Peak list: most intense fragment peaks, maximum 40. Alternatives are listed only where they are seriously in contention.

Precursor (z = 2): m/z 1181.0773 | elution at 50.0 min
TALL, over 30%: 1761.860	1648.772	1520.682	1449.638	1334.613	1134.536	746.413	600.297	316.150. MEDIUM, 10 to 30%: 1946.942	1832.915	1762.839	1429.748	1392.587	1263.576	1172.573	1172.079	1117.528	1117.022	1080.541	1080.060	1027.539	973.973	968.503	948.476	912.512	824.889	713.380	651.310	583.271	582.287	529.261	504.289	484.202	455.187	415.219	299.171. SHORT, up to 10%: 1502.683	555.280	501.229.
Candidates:
* SDLVNAIKADAEGESDLENSRK (prob. 0.99)
Modifications: none | Theoretical neutral mass: 2360.1456 Da | Precursor error: -2.3 ppm | Bonds covered: 13 of 21 | Source protein: Talin-1 (TLN1, Q9Y490) | Protein positions: 834-855 | Protein's organism: Homo sapiens | Stretches of unproven order: S1-L3, G13-E14, S15-D16, L17-E18, N19-K22
Labelled peaks: [(299.171, "internal NAI"), (316.150, "b3"), (415.219, "b4"), (504.289, "y4"), (529.261, "b5"), (582.287, "b6-H2O"), (583.271, "b6-NH3"), (600.297, "b6"), (713.380, "b7"), (746.413, "y6"), (824.889, "y15++"), (912.512, "b9"), (948.476, "y8"), (973.973, "y18++"), (1027.539, "b10"), (1134.536, "y10"), (1172.079, "prec-H2O++"), (1172.573, "prec-NH3++"), (1263.576, "y11"), (1334.613, "y12"), (1449.638, "y13"), (1502.683, "y14-H2O"), (1520.682, "y14"), (1648.772, "y15"), (1761.860, "y16"), (1946.942, "y18")]

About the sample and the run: Organism: Homo sapiens. Proteomic study of a single rheumatoid arthritis patient with inadequate response to DMARDs, sampled before and after 4 months of IL6 receptor inhibition with tocilizumab. Five leukocyte populations (CD14, CD4, CD8, CD19, CD56) were isolated by positive enrichment and profiled, with three replicate runs per population and time point. Conditions of this sample: clinical group: rheumatoid arthritis; material: CD14+ monocytes; treatment: tocilizumab; time: 4 months; method: LC-MS/MS Q Exactive. Ions fragmented via HCD.